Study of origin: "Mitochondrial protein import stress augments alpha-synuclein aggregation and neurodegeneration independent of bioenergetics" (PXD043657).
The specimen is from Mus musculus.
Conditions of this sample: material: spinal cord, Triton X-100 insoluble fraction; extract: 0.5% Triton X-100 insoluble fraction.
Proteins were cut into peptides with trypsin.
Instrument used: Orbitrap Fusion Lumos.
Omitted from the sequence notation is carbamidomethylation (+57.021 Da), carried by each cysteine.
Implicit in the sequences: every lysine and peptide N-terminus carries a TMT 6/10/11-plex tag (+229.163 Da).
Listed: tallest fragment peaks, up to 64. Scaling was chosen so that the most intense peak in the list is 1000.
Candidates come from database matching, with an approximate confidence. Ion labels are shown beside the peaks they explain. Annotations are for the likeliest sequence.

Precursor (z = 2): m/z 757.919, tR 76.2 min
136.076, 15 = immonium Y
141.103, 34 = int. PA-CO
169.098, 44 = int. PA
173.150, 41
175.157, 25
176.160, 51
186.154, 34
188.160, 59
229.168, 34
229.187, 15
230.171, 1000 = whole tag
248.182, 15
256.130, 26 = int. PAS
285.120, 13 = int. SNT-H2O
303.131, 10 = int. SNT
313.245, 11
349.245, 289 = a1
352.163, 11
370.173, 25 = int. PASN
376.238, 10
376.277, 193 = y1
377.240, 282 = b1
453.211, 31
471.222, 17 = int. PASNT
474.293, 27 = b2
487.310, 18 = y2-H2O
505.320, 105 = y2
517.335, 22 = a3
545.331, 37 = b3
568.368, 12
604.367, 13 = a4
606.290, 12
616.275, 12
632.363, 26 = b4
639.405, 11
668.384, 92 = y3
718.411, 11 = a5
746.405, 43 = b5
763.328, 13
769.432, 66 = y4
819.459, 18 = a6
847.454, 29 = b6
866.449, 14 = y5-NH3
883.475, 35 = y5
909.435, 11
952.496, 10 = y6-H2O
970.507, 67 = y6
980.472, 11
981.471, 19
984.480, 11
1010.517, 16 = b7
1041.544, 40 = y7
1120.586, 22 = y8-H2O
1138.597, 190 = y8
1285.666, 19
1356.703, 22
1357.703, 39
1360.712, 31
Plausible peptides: {"FPASNTYEK": "confident, 99%"}
PTMs: only the fixed ones
Molecular formula: C64[13C]8H109N13[15N]2O20
Matched intensity: 84%
Bonds covered: 8 of 8
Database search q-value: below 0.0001
Protein match: Syntaphilin (Snph, Q80U23)
Organism: Mus musculus
Measured neutral mass: 1513.823 Da
Stretches of unproven order: none